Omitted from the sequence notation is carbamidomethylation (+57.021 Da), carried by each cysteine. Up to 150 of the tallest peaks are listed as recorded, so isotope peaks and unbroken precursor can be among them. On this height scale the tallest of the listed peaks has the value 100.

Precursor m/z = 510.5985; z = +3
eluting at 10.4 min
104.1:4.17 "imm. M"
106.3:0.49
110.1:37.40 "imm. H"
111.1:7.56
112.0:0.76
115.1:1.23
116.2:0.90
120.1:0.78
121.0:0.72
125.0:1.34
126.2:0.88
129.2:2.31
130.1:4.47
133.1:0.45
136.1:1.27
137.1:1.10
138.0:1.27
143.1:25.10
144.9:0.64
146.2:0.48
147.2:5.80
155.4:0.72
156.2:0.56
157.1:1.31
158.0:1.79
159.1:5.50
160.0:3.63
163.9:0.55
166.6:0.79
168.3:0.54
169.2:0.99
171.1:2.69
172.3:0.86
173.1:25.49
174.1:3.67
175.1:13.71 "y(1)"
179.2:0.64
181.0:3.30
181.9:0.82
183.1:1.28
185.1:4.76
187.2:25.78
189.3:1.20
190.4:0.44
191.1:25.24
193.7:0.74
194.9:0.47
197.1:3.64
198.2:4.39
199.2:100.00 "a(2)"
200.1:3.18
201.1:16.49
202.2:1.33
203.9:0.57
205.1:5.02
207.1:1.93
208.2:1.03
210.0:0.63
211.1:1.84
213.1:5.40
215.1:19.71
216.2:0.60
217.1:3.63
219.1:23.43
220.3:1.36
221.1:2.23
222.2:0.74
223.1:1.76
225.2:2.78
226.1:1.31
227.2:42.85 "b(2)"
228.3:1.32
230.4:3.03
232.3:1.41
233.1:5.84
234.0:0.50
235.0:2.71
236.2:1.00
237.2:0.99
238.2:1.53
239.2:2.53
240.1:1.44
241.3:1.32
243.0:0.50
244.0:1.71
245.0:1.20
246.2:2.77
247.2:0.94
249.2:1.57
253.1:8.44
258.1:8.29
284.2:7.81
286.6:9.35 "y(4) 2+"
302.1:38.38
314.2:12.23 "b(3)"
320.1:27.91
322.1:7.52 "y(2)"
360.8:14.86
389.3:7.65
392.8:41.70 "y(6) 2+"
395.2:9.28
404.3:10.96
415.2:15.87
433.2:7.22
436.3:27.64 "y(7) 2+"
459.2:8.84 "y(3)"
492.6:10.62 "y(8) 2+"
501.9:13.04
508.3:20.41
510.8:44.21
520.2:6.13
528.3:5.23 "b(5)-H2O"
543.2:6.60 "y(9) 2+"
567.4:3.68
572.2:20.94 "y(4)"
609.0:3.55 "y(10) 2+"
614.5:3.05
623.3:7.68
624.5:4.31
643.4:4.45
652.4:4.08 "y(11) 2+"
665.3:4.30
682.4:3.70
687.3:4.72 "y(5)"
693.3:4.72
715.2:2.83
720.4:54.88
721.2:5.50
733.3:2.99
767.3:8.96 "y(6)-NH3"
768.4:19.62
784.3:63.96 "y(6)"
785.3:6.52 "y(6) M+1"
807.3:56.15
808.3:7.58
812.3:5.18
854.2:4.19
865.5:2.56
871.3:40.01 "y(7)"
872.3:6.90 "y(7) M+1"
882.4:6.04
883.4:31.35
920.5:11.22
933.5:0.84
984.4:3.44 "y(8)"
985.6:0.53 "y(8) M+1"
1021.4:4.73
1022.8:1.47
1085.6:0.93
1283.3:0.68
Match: LLSMTLSPDLHM(ox)R (0.99)
Chemical formula: C65H112N18O20S2
Calculated mass: 1528.7742 Da
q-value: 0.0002
Measured neutral mass: 1528.774 Da

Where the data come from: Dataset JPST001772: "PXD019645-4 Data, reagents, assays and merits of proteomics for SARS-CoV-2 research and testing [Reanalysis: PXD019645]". Protein digestion was performed with trypsin. Data acquired on Orbitrap Fusion Lumos. The fragment scans are low resolution (about ±0.5 m/z).